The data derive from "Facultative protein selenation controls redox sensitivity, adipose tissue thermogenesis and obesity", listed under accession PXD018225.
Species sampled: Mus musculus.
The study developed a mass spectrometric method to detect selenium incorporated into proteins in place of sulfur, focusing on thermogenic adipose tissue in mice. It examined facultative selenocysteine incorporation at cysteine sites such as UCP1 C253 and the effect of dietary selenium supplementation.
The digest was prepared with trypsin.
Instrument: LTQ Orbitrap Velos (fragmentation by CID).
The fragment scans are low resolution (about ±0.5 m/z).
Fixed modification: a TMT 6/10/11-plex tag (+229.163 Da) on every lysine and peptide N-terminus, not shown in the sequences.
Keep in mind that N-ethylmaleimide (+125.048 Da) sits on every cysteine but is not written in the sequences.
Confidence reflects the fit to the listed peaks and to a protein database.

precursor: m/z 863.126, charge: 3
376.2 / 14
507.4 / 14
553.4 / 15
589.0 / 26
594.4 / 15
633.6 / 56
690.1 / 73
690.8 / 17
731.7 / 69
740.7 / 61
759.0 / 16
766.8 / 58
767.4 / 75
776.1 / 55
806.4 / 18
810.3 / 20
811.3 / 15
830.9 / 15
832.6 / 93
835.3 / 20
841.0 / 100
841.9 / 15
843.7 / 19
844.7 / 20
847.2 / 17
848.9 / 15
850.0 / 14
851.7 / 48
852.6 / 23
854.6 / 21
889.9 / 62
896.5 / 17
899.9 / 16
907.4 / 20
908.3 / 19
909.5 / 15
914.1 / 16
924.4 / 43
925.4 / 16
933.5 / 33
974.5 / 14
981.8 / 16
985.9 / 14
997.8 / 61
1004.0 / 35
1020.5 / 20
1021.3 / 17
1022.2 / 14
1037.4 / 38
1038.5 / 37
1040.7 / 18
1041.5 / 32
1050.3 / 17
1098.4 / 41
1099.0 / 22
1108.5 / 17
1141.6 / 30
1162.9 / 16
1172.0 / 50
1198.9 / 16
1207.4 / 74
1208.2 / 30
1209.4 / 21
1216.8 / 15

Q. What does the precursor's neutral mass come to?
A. 2586.356 Da [(m/z − 1.00728) × 3].

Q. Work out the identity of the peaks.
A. 507.4 -> y4 | 594.4 -> y5 +S | 810.3 -> y7 +SE | 924.4 -> y8 +N | 1037.4 -> y9 +L | 1108.5 -> y10 +A | 633.6 -> b10^2 | 690.1 -> b11^2 +I | 740.7 -> b12^2 +T | 776.1 -> b13^2 +A | 832.6 -> b14^2 +L | 889.9 -> b15^2 +N | 933.5 -> b16^2 +S | 997.8 -> b17^2 +E | 1041.5 -> b18^2 +S | 1098.4 -> b19^2 +N | 1172.0 -> b20^2 +F | 1207.4 -> b21^2 +A | 376.2 -> y3-NH3 | 907.4 -> y8-NH3 | 1020.5 -> y9-NH3 | 925.4 -> y8+i

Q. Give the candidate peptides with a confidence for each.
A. LHPMSQLSAAITALNSESNFAR
Conf.: firm, 99%
Alternatives: nothing close

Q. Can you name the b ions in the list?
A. b10, b11, b12, b13, b14, b15, b16, b17, b18, b19, b20 and b21.

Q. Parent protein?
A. Citrate synthase, mitochondrial (Cs, Q9CZU6), residues 162 to 183.

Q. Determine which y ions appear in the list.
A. y4, y5, y7, y8, y9 and y10.